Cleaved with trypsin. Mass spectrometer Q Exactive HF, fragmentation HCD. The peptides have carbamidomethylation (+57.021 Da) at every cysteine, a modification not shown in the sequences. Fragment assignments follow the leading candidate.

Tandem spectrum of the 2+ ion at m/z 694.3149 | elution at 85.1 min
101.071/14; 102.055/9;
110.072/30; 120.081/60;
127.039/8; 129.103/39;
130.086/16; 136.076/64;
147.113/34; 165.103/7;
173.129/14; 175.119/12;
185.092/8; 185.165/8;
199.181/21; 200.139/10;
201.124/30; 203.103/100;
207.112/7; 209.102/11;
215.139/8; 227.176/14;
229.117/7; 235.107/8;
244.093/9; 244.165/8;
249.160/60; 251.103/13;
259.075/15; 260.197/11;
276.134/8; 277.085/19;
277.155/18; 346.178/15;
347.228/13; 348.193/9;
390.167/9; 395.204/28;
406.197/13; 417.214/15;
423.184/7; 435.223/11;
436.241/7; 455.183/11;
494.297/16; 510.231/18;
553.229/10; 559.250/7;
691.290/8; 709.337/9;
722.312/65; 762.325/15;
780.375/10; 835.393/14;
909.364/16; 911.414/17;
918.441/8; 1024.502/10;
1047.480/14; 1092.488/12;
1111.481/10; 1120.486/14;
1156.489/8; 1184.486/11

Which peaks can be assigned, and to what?
| m/z | ion |
|---|---|
| 395.204 | y3 +GRY |
| 510.231 | y4 +N[Deamidated] |
| 722.312 | y6 +PD |
| 835.393 | y7 +I |
| 1111.481 | y9 +EM[Oxidation] |
| 277.155 | b2 +YI |
| 406.197 | b3 +E |
| 553.229 | b4 +M[Oxidation] |
| 1047.480 | y9-CH4SO |
| 249.160 | a2 |
| 390.167 | int IEM[Oxidation] |
| 102.055 | imm E |
| 136.076 | imm Y |

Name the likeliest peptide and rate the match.
- YIEM[Oxidation]IPDN[Deamidated]GRY (0.99)

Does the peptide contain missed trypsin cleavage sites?
Cleavage did not occur after R10; the total is 1.

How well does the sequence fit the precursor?
The calculated m/z equals 694.3136; accordingly, the error equals +1.9 ppm.

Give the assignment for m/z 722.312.
The ion y6 gives the peak at m/z 722.312; it corresponds to the last 6 residues (PDNGRY), charge 1+.

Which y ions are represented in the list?
y3, y4, y6, y7 and y9.